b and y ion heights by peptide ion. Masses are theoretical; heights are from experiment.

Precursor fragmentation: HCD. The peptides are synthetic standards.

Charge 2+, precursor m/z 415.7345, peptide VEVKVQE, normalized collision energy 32
148.060 19 y1
229.118 67 b2
276.119 29 y2
375.187 32 y3
456.282 49 b4
503.282 42 y4
602.351 100 y5
731.393 39 y6

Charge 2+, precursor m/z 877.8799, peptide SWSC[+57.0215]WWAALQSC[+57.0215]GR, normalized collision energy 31
175.119 8 y1
232.140 3 y2
274.119 31 b2
361.151 3 b3
392.171 7 y3
479.203 25 y4
521.181 4 b4
607.262 35 y5
720.346 37 y6
791.383 68 y7
862.420 100 y8
1048.499 88 y9
1234.579 34 y10
1394.609 11 y11
1481.641 22 y12

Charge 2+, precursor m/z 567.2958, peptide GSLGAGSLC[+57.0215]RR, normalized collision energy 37
145.061 19 b2
175.119 100 y1
258.145 21 b3
315.166 29 b4
374.698 7 y6++
410.216 15 y7++
438.727 32 y8++
495.269 33 y9++
538.785 14 y10++
748.388 18 y6
876.447 18 y8
959.473 16 b10

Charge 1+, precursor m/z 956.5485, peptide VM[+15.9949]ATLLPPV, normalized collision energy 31
215.139 21 y2
247.111 5 b2
312.192 100 y3
318.148 4 b3
419.196 5 b4
425.276 2 y4
532.280 9 b5
645.364 5 b6

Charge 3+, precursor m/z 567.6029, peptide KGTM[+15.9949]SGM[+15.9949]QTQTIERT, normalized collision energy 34
120.066 2 y1
186.124 5 b2
259.650 2 y4++
261.123 2 b5++
276.167 21 y2
287.171 3 b3
289.634 17 b6++
310.174 2 y5++
363.151 17 b7++
405.209 40 y3
427.181 4 b8++
434.207 6 b4
477.705 18 b9++
518.293 55 y4
521.239 5 b5
562.274 1 y9++
578.260 28 b6
592.258 2 b11++
619.341 100 y5
634.301 2 y11++
725.296 22 b7
747.400 56 y6
848.447 15 y7
853.354 10 b8
954.402 3 b9
976.506 3 y8

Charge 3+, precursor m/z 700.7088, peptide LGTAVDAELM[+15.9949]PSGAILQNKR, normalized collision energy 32
171.113 10 b2
175.119 7 y1
272.160 13 b3
273.161 2 y4++
303.214 2 y2
343.198 7 b4
386.245 1 y6++
417.257 4 y3
442.266 2 b5
450.275 2 y8++
493.791 3 y9++
542.317 31 y10++
545.315 9 y4
557.293 1 b6
615.835 12 y11++
628.330 1 b7
658.399 17 y5
672.377 8 y12++
736.898 5 y13++
757.373 3 b8
771.484 10 y6
772.417 7 y14++
829.930 18 y15++
842.521 5 y7
870.457 2 b9
879.464 8 y16++
899.542 16 y8
914.983 3 y17++
965.507 1 y18++
986.574 9 y9
994.018 4 y19++
1017.492 1 b10
1083.627 100 y10
1230.662 8 y11
1343.746 3 y12

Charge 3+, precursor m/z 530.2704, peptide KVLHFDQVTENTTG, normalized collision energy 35
177.087 100 y2
228.171 5 b2
239.660 3 b4++
278.135 3 y3
313.195 3 b5++
341.255 10 b3
370.708 18 b6++
434.737 40 b7++
478.314 25 b4
484.272 38 b8++
534.795 30 b9++
599.317 23 b10++
625.382 5 b5
656.338 12 b11++
706.862 3 b12++
740.409 12 b6
868.468 15 b7
967.536 18 b8
1068.584 5 b9
1197.626 5 b10

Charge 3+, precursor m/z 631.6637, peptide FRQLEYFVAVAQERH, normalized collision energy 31
156.077 70 y1
285.143 5 y4++
312.178 11 y2
320.662 15 y5++
370.196 19 y6++
405.714 29 y7++
419.216 17 b6++
441.220 14 y3
455.249 10 y8++
492.751 27 b7++
542.285 19 b8++
569.279 38 y4
577.803 18 b9++
640.316 100 y5
674.362 28 b5
739.385 67 y6
810.422 90 y7
837.425 55 b6
869.457 10 b14++
909.490 19 y8
984.494 71 b7
1056.558 7 y9
1083.562 19 b8
1154.599 30 b9

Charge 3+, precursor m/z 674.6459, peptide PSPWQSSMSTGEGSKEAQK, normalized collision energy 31
147.113 28 y1
185.092 74 b2
275.171 8 y2
346.208 15 y3
374.203 21 y7++
438.725 3 y8++
467.235 18 y9++
468.224 8 b4
475.251 13 y4
517.759 18 y10++
561.275 21 y11++
596.283 10 b5
603.346 5 y5
626.796 10 y12++
670.312 15 y13++
683.315 8 b6
690.378 8 y6
713.828 77 y14++
747.400 36 y7
770.347 23 b7
777.857 80 y15++
870.896 54 y16++
874.383 3 b17++
876.442 13 y8
901.387 10 b8
919.423 100 y17++
933.464 36 y9
962.939 23 y18++
988.419 3 b9
1034.511 15 y10
1121.543 21 y11
1252.584 5 y12
1339.616 8 y13
1426.648 10 y14

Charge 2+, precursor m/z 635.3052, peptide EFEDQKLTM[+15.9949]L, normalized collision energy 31
132.102 36 y1
277.118 65 b2
279.137 96 y2
380.185 47 y3
406.161 9 b3
493.269 21 y4
621.364 63 y5
749.423 42 y6
864.450 100 y7
890.425 18 b7
991.473 14 b8
993.492 92 y8

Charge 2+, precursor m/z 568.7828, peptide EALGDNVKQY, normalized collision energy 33
182.081 59 y1
201.087 100 b2
310.140 28 y2
314.171 7 b3
371.193 1 b4
438.235 87 y3
468.743 9 y8++
478.246 1 b9++
486.219 3 b5
537.303 12 y4
600.262 4 b6
651.346 20 y5
699.331 9 b7
766.373 18 y6
823.394 69 y7
827.426 4 b8
936.479 21 y8
955.484 7 b9
1007.516 3 y9

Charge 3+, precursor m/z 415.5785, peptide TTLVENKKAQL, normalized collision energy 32
132.102 22 y1
203.103 52 b2
260.160 13 y2
351.219 22 y6++
415.740 31 y7++
459.293 43 y4
465.274 100 y8++
521.816 41 y9++
572.340 32 y10++
587.388 25 y5
701.430 40 y6
830.473 65 y7
929.541 33 y8

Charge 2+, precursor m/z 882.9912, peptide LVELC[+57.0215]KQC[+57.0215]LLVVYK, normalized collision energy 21
147.113 13 y1
213.160 10 b2
310.176 93 y2
342.202 16 b3
409.245 78 y3
455.286 9 b4
508.313 30 y4
615.317 16 b5
629.338 30 b10++
655.852 11 y10++
678.873 60 b11++
712.394 84 y11++
728.407 59 b12++
743.412 12 b6
776.915 100 y12++
809.938 15 b13++
1022.570 56 y8
1150.665 30 y9
1257.669 16 b10
1310.696 30 y10
1356.738 60 b11
1455.806 39 b12

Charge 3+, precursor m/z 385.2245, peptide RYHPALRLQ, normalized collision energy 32
147.076 8 y1
229.119 9 b3++
260.160 5 y2
277.645 4 b4++
313.164 3 b5++
320.172 30 b2
349.221 19 y6++
416.262 7 y3
447.756 2 b7++
457.231 72 b3
529.346 54 y4
600.383 100 y5
697.436 42 y6